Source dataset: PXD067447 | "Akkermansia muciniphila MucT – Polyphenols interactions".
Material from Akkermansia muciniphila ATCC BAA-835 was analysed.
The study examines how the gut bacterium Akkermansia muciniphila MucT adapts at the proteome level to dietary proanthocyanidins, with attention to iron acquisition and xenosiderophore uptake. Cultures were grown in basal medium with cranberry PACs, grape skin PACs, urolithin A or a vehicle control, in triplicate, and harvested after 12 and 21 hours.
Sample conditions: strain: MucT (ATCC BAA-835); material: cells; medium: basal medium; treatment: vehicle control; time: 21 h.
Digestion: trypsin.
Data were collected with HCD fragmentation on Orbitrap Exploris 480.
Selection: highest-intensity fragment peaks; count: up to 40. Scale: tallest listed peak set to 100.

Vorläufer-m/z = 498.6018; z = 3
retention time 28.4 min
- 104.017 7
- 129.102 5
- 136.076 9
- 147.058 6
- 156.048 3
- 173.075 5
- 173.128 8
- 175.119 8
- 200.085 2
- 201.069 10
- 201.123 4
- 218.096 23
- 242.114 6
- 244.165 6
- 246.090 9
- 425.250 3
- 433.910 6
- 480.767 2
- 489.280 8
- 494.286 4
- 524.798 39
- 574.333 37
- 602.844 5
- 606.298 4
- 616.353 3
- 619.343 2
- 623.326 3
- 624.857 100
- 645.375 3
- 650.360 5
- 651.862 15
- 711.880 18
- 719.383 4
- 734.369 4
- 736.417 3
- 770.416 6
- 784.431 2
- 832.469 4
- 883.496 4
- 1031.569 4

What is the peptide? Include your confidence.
{"AC[Propionamide]TVAQLIEYRR": 0.90}

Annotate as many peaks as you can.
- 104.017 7 ?
- 129.102 5 ?
- 136.076 9 immonium Y
- 147.058 6 ?
- 156.048 3 ?
- 173.075 5 ?
- 173.128 8 int TV-CO
- 175.119 8 y1
- 200.085 2 ?
- 201.069 10 ?
- 201.123 4 int TV
- 218.096 23 a2
- 242.114 6 ?
- 244.165 6 ?
- 246.090 9 b2
- 425.250 3 y6++
- 433.910 6 ?
- 480.767 2 y7-NH3++
- 489.280 8 y7++
- 494.286 4 y3
- 524.798 39 y8++
- 574.333 37 y9++
- 602.844 5 ?
- 606.298 4 y4-NH3
- 616.353 3 ?
- 619.343 2 ?
- 623.326 3 y4
- 624.857 100 y10++
- 645.375 3 ?
- 650.360 5 ?
- 651.862 15 ?
- 711.880 18 y11++
- 719.383 4 y5-NH3
- 734.369 4 ?
- 736.417 3 y5
- 770.416 6 ?
- 784.431 2 ?
- 832.469 4 y6-NH3
- 883.496 4 ?
- 1031.569 4 y8-NH3

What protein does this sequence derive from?
Riboflavin biosynthesis protein RibBA (ribBA, B2UNE8), residues 193 to 204.

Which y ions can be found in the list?
y1, y3, y4, y5, y6, y7, y8, y9, y10 and y11.